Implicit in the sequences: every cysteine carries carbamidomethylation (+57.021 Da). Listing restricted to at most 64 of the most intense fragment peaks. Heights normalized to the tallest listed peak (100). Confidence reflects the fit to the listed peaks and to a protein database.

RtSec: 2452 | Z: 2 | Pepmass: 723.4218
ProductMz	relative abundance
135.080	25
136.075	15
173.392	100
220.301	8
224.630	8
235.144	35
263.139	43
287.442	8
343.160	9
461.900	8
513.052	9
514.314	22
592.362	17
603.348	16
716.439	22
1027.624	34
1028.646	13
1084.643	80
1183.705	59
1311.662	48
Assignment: YVVGPTLLTGNAIK - 0.90
Chemical formula: C67H112N16O19
Calculated monoisotopic mass: 1444.8290 Da
Matched intensity: 60%
Cleavages seen: 5 of 13
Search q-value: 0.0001
Source protein: Protein translocase subunit SecD (secD, A0A0D8FXC6)
Protein positions: 182-195
Organism: Ferrimicrobium acidiphilum
Residues the ladder does not order: Y1-V2, P5-L7, T9-K14
Assigned peaks: y6 603.348 | y7 716.439 | y10 1027.624 | y10²⁺ 514.314 | y11 1084.643 | y12 1183.705 | y12²⁺ 592.362 | b2 263.139 | a2 235.144 | immonium Y 136.075

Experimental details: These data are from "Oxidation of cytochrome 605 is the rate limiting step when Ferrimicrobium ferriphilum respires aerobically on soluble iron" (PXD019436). Species of origin: Ferrimicrobium acidiphilum DSM 19497. Recorded for this sample: run type: fraction series; strain: DSM 19497; material: cells; fraction: basic reverse phase fraction 02. Digestion protease: trypsin. Instrument: Orbitrap Fusion; fragmentation: HCD.